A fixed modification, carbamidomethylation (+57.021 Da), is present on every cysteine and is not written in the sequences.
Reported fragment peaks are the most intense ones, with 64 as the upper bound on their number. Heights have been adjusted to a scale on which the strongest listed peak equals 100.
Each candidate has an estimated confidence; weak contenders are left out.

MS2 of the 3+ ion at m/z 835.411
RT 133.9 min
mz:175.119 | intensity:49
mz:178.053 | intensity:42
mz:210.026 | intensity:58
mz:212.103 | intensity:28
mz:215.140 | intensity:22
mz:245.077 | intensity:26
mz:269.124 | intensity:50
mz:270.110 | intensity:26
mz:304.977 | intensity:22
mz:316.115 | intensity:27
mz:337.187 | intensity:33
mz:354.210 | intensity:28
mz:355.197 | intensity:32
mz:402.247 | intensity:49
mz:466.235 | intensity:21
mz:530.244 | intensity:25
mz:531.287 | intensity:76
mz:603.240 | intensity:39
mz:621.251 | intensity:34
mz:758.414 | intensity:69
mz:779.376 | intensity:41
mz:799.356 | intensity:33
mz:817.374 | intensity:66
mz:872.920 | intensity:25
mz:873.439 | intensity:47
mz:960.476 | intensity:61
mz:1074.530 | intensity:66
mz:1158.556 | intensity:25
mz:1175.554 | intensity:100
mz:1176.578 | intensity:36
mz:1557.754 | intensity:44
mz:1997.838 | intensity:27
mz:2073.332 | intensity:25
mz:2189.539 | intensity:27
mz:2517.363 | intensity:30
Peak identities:
- y1, 175.119
- y3, 402.247
- y4, 531.287
- y6, 758.414
- y7, 873.439
- y8, 960.476
- y9, 1074.530
- y10, 1175.554
- b6, 621.251
- b6-H2O, 603.240
- b8-H2O, 817.374
- internal PN, 212.103
- internal LT, 215.140
- internal DE, 245.077
- internal PNG, 269.124
- internal DEA, 316.115
Match: SAFDEALTLPNGITNSDNIENLR - highly likely
PTMs: none | Monoisotopic mass: 2503.2191 Da | Bond coverage: 9 of 22 | Protein match: Uncharacterized protein (LtaPh_2214500, A0A640KHV4) | Observed mass: 2503.211 Da

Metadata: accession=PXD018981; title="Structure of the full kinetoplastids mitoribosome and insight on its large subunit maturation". The study covers Leishmania tarentolae and Trypanosoma cruzi cruzi. The digestion used trypsin. MS/MS acquired on Q Exactive.